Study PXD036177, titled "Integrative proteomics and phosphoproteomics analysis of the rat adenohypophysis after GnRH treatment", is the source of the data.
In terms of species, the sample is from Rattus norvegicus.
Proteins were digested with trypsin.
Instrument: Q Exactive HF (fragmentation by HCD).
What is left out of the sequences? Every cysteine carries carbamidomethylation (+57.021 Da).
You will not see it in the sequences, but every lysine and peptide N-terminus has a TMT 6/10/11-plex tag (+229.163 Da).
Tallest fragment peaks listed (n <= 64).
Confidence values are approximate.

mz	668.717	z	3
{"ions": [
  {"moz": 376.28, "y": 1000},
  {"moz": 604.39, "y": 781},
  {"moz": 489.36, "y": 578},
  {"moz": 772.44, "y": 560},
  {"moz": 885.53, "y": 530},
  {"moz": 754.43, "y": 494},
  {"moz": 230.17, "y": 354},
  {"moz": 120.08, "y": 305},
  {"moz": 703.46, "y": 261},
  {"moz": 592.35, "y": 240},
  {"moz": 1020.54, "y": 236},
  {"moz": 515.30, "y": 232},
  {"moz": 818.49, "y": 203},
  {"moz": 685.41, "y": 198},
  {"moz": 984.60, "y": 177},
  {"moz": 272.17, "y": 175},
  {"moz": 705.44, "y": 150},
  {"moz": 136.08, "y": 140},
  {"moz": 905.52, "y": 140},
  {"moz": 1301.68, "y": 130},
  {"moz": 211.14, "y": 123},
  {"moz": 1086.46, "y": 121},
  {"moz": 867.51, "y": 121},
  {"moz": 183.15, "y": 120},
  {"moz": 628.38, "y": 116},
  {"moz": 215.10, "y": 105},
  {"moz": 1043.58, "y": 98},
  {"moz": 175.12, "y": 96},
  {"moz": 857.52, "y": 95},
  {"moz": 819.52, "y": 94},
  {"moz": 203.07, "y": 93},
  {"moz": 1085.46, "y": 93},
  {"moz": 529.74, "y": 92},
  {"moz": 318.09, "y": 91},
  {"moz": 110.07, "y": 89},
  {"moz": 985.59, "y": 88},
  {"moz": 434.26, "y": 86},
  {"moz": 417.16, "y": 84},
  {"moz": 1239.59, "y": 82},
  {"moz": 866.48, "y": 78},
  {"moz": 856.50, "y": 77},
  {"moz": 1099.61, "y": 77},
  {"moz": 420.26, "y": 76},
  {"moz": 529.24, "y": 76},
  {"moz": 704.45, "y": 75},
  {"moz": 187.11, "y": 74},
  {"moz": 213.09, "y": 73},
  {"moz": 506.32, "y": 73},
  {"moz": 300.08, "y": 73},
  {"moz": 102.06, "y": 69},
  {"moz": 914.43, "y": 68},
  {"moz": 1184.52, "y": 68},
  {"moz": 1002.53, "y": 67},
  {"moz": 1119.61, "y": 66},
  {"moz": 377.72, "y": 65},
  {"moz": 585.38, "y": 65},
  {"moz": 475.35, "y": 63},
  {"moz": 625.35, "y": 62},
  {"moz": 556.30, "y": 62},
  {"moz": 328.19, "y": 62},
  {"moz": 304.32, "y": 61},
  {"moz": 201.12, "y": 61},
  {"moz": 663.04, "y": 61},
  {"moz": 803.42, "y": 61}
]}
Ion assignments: 376.28 y1 +K, 489.36 y2 +L, 604.39 y3 +D, 703.46 y4 +V, 818.49 y5 +D, 905.52 y6 +S, 1020.54 y7 +D, 1119.61 y8 +V, 515.30 b3 +GID, 628.38 b4 +L, 685.41 b5 +G, 772.44 b6 +S, 885.53 b7 +L, 984.60 b8 +V, 1099.61 b9 +D, 1301.68 b11 +SD, 1002.53 y7-H2O, 754.43 b6-H2O, 867.51 b7-H2O, 663.04 p-NH3³⁺, 187.11 int(VD-CO), 201.12 int(SL), 203.07 int(DS), 215.10 int(VD), 300.08 int(DSD-H2O), 318.09 int(DSD), 328.19 int(LVD), 417.16 int(VDSD), 230.17 tag ion
ID: GIDLGSLVDSDVDLK 99%
Chemical formula: C82[13C]8H152N18[15N]2O30 | Intensity explained: 67% | Bonds covered: 12 of 14 | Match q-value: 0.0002